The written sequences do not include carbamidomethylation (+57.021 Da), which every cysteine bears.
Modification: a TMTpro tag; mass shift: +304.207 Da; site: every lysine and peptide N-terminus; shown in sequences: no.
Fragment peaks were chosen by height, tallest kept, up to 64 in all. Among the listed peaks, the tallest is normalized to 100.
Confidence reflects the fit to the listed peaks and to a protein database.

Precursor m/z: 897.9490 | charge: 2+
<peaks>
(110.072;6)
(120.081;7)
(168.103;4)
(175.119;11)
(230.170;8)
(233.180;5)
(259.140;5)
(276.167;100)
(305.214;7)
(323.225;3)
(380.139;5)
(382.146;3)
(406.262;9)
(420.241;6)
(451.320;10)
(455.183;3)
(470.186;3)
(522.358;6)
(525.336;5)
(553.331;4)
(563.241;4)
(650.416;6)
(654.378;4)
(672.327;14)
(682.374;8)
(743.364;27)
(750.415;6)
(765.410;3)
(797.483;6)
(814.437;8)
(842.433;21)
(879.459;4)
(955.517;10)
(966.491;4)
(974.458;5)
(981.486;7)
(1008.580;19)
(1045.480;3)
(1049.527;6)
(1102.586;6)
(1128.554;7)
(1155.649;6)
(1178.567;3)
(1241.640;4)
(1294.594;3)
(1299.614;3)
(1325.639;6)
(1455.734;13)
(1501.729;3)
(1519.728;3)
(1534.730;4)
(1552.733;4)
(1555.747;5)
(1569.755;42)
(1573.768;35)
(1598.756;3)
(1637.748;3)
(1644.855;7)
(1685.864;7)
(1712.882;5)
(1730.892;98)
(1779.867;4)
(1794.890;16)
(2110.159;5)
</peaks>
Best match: TFEM(ox)SEFIVDTR, probability 99%
Mods: oxidation on M4 | Calculated mass: 1793.8830 Da | Precursor mass error: +0.2 ppm | Bond coverage: 8 of 11 | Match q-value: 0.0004 | Source protein: Filamin-C (FLNC, A0A9F5IMK9) | Taxon: Python bivittatus | Measured neutral mass: 1793.883 Da
Ions assigned: Imm-F 120.08; y1 175.12; y2-NH3 259.14; y2 276.17; whole tag 305.21; b1 406.26; a2 525.34; b2 553.33; a3 654.38; b3 682.37; y6 750.42; b4-CH4SO 765.41; y7 879.46; y8 966.49; b6-CH4SO 981.49; b6 1045.48; y9-CH4SO 1049.53; b7-CH4SO 1128.55; y10-CH4SO 1178.57; b8-CH4SO 1241.64; y11-CH4SO 1325.64; b10-CH4SO 1455.73; b10-H2O 1501.73; b10 1519.73; prec 1794.89

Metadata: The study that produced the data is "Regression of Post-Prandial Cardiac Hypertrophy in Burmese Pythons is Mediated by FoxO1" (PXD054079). This sample is of Python bivittatus origin. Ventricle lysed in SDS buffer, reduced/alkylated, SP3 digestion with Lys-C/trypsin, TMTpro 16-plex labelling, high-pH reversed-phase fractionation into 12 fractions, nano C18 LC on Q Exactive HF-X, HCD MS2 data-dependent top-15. Conditions of this sample: material: heart ventricle tissue; mixed: pooled feeding timepoints (TMT multiplex). The protease here was trypsin. Instrument used: Q Exactive HF-X. Fragments with a clear isotope pattern were recalculated as singly charged ions.